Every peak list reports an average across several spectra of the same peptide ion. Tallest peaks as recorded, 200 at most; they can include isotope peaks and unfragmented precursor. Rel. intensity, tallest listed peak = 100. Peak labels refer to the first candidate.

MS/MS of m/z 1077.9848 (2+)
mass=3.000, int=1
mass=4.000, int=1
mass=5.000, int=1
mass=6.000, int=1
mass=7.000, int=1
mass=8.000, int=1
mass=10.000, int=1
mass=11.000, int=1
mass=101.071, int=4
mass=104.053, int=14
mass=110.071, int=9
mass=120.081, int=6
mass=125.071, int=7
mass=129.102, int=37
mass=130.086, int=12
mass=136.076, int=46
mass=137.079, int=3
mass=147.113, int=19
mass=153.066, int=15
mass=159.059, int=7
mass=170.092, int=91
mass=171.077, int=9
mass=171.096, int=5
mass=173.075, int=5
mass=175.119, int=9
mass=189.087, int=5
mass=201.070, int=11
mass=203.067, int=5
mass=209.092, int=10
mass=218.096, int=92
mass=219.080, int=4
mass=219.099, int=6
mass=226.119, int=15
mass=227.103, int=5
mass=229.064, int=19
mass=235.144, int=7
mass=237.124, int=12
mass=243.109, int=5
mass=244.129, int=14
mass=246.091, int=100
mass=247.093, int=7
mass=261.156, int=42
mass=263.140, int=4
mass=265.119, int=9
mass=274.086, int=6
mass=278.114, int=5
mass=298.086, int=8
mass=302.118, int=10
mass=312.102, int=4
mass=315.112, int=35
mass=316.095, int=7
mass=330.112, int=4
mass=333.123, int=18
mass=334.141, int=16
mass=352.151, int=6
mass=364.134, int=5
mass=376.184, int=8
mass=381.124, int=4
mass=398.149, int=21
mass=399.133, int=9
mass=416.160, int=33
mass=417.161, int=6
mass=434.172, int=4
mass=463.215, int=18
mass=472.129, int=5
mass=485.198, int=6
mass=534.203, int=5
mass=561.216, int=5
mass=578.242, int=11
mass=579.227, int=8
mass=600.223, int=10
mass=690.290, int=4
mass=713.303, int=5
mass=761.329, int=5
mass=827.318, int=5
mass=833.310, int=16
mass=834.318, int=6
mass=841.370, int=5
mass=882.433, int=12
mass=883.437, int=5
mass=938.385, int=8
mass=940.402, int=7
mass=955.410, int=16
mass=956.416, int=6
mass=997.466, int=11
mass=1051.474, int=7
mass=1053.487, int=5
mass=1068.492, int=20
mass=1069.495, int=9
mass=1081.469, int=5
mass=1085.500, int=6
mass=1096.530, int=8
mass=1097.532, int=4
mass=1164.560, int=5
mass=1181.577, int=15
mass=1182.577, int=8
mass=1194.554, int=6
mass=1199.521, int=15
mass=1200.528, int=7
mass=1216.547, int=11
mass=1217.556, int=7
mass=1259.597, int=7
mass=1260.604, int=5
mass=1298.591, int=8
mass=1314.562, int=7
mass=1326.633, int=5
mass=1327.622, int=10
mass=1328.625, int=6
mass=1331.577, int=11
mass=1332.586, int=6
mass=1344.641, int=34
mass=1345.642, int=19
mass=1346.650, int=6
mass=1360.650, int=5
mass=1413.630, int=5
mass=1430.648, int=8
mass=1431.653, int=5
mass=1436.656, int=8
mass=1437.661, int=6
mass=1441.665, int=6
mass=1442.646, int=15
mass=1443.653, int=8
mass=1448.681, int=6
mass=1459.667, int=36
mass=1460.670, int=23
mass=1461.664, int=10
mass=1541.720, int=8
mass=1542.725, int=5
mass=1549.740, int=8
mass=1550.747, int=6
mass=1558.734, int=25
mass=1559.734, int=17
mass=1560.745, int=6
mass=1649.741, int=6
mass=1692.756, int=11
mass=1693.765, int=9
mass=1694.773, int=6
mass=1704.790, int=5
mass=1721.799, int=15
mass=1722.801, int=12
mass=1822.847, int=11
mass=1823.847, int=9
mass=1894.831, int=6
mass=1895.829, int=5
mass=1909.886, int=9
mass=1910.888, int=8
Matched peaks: imm Q at 101.07, imm M at 104.05, y1-H2O at 129.10, y1-NH3 at 130.09, imm Y at 136.08, imm Y+i at 137.08, y1 at 147.11, internal ST-H2O at 171.08, internal ST at 189.09, internal MS-H2O at 201.07, internal SD at 203.07, a2 at 218.10, internal MS at 219.08, a2+i at 219.10, b2-NH3 at 229.06, internal YV-CO at 235.14, internal TY-CO at 237.12, internal NQ at 243.11, y2-NH3 at 244.13, b2 at 246.09, b2+i at 247.09, y2 at 261.16, internal YV at 263.14, internal TY at 265.12, b3-H2O at 315.11, b3-NH3 at 316.10, b3 at 333.12, internal STY-H2O at 334.14, internal STY at 352.15, y3 at 376.18, b4-H2O at 416.16, b4-H2O+i at 417.16, b4 at 434.17, y4 at 463.22, b5-H2O at 579.23, y5 at 600.22, y6 at 713.30, y7 at 841.37, y8-NH3 at 938.39, y8 at 955.41, y8+i at 956.42, y9-NH3 at 1051.47, y9 at 1068.49, y9+i at 1069.50, y10-NH3 at 1164.56, y10 at 1181.58, y10+i at 1182.58, y11-H2O at 1326.63, y11-NH3 at 1327.62, y11-NH3+i at 1328.63, y11 at 1344.64, y11+i at 1345.64, y11+2i at 1346.65, y12-H2O at 1441.67, y12 at 1459.67, y12+i at 1460.67, y12+2i at 1461.66, y13-NH3 at 1541.72, y13-NH3+i at 1542.73, y13 at 1558.73, y13+i at 1559.73, y13+2i at 1560.75, b14 at 1692.76, b14+i at 1693.77, b14+2i at 1694.77, y14 at 1721.80, y14+i at 1722.80, y15 at 1822.85, y15+i at 1823.85, b16 at 1894.83, b16+i at 1895.83, y16 at 1909.89, y16+i at 1910.89
Plausible peptides:
1. NMSTYVDYIINQIDSDNK and a sodium ion in place of a proton (+21.982 Da), position not fixed by the fragments [confident, 99%]
Protein match: Outer membrane porin F (ompF, P02931)
Position in protein: 328-345
Organism: Escherichia coli

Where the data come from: In terms of species, the sample is from Escherichia coli. For these spectra the fragmentation method was HCD.